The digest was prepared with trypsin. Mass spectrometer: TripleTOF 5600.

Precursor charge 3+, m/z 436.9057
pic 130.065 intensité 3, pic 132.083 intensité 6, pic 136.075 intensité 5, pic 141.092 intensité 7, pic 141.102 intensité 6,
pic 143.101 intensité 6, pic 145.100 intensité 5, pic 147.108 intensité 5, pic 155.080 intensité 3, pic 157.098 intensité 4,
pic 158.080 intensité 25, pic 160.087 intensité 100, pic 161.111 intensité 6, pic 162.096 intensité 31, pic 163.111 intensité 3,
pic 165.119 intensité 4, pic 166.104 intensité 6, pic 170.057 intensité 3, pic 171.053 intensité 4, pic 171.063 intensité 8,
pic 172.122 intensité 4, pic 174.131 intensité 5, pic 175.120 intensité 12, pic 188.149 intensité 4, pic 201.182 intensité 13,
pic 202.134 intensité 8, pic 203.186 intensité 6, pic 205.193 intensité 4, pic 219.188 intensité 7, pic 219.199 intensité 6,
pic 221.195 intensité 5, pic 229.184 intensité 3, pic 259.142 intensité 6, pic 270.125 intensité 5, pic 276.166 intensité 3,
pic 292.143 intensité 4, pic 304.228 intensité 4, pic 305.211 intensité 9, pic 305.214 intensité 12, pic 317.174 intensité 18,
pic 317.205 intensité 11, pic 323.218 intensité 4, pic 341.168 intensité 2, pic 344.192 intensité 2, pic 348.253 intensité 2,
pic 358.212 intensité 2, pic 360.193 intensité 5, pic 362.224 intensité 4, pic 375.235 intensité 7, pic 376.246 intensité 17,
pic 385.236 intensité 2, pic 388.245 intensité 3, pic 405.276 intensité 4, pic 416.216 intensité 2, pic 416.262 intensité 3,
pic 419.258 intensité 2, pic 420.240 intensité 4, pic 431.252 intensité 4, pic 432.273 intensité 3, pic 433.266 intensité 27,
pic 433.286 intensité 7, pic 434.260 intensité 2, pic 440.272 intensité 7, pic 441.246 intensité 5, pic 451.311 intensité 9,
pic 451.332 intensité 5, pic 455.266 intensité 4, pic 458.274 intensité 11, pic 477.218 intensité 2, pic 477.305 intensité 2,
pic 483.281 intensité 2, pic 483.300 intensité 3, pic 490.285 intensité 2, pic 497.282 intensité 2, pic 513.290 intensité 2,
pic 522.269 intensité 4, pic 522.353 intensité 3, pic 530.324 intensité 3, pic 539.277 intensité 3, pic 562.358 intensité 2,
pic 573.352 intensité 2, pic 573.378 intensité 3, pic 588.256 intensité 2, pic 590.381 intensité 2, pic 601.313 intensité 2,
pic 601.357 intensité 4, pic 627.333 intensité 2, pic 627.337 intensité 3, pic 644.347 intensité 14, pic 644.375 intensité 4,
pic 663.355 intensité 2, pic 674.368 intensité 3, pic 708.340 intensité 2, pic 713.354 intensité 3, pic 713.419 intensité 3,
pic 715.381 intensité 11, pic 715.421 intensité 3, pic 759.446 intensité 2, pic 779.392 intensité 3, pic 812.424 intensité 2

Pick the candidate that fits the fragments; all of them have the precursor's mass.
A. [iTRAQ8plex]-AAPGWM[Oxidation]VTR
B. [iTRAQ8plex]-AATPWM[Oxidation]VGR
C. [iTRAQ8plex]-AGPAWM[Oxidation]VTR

C
The number of matched b and y ions is 7 for A, 2 for B and 10 for C.

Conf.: 99%
Peak labels: y1 at 175.12 | y2 at 276.17 | y3 at 375.24 | y4 at 522.27 | y5 at 708.34 | y6 at 779.39 | b1 at 376.25 | b2 at 433.27 | b3 at 530.32 | b4 at 601.36 | y2-NH3 at 259.14 | y3-NH3 at 358.21 | y4-CH4SO at 458.27 | y5-CH4SO at 644.35 | y6-CH4SO at 715.38 | a1 at 348.25 | a2 at 405.28 | tag ion at 305.21